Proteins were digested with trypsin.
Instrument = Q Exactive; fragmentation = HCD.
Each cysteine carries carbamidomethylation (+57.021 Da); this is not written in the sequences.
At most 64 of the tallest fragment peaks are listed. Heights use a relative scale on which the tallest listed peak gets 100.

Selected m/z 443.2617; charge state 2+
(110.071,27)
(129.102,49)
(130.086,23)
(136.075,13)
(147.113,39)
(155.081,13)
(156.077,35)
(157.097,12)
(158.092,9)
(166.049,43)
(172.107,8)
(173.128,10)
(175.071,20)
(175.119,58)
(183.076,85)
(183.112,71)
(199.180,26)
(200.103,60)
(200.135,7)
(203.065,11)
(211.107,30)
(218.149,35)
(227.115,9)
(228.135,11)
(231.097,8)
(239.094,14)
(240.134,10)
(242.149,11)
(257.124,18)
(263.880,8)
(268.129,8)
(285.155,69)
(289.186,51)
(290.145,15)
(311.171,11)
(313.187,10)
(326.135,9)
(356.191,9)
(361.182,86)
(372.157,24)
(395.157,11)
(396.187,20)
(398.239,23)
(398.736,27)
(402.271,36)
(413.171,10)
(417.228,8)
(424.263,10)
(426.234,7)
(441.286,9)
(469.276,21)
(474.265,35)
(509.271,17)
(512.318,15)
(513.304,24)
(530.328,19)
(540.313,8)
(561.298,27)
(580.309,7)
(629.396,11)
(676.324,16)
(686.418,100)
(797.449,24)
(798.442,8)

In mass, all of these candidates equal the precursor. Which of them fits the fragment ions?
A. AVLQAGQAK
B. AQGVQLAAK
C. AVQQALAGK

B, sequence AQGVQLAAK.

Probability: 99%
Annotation:
- y1-H2O, 129.10
- y1-NH3, 130.09
- y1, 147.11
- a2, 172.11
- b2-NH3, 183.08
- b2, 200.10
- y2, 218.15
- b3, 257.12
- QGV internal, 285.16
- y3, 289.19
- QLA internal, 313.19
- b4, 356.19
- GVQL internal, 398.24
- y4, 402.27
- y5-NH3, 513.30
- y5, 530.33
- b6-NH3, 580.31
- y6, 629.40
- y7, 686.42
- y8-NH3, 797.45